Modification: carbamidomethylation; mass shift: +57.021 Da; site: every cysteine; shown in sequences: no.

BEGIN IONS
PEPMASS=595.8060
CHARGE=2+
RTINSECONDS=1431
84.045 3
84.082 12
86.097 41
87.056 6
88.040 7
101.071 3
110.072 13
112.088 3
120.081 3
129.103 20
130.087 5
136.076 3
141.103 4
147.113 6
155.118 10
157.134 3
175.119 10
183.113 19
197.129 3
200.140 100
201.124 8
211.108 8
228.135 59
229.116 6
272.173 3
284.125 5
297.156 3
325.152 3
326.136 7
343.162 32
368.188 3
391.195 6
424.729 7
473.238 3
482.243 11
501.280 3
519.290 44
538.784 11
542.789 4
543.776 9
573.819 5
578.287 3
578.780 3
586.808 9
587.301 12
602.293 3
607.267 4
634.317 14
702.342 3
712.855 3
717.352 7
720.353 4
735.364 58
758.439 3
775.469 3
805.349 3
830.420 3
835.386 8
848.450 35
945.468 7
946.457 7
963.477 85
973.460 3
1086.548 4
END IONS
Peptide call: NLDITDTRDK (confidence 0.99)
Modifications: none
Monoisotopic mass: 1189.5939 Da
Explained intensity: 76%
Matched peaks: 200.140 [a2] | 963.477 [y8] | 228.135 [b2] | 735.364 [y6] | 519.290 [y4] | 86.097 [L/I immonium] | 848.450 [y7] | 343.162 [b3] | 129.103 [y1-H2O] | 634.317 [y5] | 84.082 [K-NH3 immonium] | 538.784 [y9^2] | 482.243 [y8^2] | 211.108 [b2-NH3] | 88.040 [D immonium] | 945.468 [y8-H2O] | 424.729 [y7^2] | 946.457 [y8-NH3] | 326.136 [b3-NH3] | 717.352 [y6-H2O] | 147.113 [y1] | 87.056 [a1] | 130.087 [y1-NH3] | 368.188 [y6^2] | 112.088 [R-NH3 immonium] | 501.280 [y4-H2O] | 473.238 [y8-H2O^2] | 325.152 [b3-H2O]

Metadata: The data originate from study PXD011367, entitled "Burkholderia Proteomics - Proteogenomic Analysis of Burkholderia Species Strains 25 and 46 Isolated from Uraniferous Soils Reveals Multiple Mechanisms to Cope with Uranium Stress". Taxonomy: Burkholderia sp. H5.7(2011). Recorded for this sample: strain: SRS-46; genome: SAMN08567954; material: cells; treatment: untreated (no uranium); dose: 0 µM uranium; time: 1 day; medium: 4 M medium with 0.04% yeast extract. The protease used was trypsin. Analysis was carried out on Q Exactive.